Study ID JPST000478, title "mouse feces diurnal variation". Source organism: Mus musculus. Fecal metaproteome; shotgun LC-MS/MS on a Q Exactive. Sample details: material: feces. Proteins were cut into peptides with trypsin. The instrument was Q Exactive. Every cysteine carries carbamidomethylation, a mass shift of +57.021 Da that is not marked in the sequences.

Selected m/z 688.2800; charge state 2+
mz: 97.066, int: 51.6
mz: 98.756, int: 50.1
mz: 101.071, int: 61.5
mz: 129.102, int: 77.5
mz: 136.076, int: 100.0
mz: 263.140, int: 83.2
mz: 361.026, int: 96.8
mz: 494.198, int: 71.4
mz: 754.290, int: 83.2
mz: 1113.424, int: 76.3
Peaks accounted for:
754.290 y7
1113.424 y10 +ACQ
263.140 b2 +VY
494.198 b4 +AC
101.071 Q immonium
136.076 Y immonium
Matches:
#1 VYACQGGSCAM[Oxidation]R, probability 90%
PTMs: oxidation on M11; Elemental formula: C53H86N18O19S3; Theoretical neutral mass: 1374.5479 Da; Mass error: -1.8 ppm; Matched intensity: 63%; Protein match: Calcium-activated chloride channel regulator 4A (Clca4a, Q6Q473); Position in protein: 198-209; Organism: Mus musculus; Measured neutral mass: 1374.545 Da; Order not fixed by the main ion series: V1-Y2, A3-C4, G6-R12